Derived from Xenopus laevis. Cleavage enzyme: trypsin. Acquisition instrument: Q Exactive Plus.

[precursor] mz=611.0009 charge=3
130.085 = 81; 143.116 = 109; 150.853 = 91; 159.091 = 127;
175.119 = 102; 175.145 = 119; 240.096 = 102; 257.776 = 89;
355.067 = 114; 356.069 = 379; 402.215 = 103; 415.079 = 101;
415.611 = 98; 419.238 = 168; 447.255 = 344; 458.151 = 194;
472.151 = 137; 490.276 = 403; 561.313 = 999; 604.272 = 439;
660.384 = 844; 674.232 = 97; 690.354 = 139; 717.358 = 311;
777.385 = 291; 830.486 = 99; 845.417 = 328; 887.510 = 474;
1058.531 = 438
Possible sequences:
1. KGGMTEIQVGGIVAAPFR | 0.99
Modifications: none | Theoretical neutral mass: 1829.9822 Da | Intensity explained: 64% | Precursor neutral mass: 1829.981 Da
Fragment assignments:
  175.119 y1
  402.215 y3-NH3
  419.238 y3
  490.276 y4
  561.313 y5
  604.272 b6
  660.384 y6
  717.358 b7
  830.486 y8
  845.417 b8
  887.510 y9
  1058.531 b11